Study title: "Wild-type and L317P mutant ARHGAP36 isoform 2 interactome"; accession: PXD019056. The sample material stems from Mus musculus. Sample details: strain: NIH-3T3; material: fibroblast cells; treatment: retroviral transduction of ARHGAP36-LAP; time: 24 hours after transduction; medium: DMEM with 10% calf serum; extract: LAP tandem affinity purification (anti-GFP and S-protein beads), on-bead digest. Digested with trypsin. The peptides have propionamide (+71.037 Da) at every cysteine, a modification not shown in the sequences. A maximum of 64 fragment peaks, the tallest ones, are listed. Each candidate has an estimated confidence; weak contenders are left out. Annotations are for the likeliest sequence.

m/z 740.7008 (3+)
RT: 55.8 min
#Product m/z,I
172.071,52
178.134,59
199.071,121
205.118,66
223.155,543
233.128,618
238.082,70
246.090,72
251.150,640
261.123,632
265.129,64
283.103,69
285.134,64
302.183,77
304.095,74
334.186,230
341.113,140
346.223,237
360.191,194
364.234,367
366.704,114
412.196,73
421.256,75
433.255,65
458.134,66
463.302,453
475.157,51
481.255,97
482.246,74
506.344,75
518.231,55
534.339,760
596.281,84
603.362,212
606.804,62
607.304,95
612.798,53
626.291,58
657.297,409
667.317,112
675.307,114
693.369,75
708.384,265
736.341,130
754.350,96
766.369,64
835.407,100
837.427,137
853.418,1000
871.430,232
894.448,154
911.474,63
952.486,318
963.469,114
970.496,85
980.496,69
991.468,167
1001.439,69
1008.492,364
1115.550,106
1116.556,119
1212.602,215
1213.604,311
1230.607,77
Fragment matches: no ion series assigned
Candidate: unassigned